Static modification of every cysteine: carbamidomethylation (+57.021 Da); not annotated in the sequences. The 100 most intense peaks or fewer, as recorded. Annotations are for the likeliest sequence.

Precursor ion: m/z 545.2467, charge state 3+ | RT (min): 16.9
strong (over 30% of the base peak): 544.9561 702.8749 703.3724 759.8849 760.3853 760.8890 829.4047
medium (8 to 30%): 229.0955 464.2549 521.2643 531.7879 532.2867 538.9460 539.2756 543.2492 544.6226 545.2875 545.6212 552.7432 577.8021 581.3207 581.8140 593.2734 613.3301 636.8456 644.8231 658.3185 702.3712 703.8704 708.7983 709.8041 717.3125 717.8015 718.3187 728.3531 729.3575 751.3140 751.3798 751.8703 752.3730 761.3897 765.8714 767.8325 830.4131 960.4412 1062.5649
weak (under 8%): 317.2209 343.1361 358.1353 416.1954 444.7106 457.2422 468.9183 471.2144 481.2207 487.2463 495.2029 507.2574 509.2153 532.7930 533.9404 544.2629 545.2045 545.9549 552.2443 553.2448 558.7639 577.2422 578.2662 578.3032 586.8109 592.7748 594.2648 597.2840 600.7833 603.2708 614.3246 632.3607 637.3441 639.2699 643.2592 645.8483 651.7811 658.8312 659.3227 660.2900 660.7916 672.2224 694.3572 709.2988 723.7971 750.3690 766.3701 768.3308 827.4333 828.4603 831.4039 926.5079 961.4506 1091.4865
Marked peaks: y5+ = 613.3301, y6+ = 728.3531, y7+ = 829.4047, y8+ = 960.4412, y9+ = 1091.4865, y10++ = 603.2708, y11++ = 660.2900, y12++ = 717.3125, y13++ = 767.8325, b5+ = 543.2492, y10-H2O++ = 594.2648, y11-NH3++ = 651.7811, y12-NH3++ = 708.7983, y11++ M+1 = 660.7916, y12-NH3++ M+1 = 709.2988, y12-NH3++ M+2 = 709.8041, y6+ M+1 = 729.3575, y13++ M+1 = 768.3308, y7+ M+1 = 830.4131, y8+ M+1 = 961.4506
Assignment: VTNNNMMTDTHIDK (prob. 99%)
Molecular formula: C65H108N20O25S2
Monoisotopic mass: 1632.7236 Da
Error: -3.3 ppm
Explained intensity: 19%
Bond coverage: 9 of 13
Order not fixed by the main ion series: T10-K14

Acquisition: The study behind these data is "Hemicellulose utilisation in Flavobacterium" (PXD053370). The sample was sourced from Flavobacterium sp. F52. Conditions of this sample: strain: DSM2064 (UW101); material: whole cells; medium: minimal A medium with xyloglucan. Digestion protease: trypsin. Recorded on Orbitrap Fusion.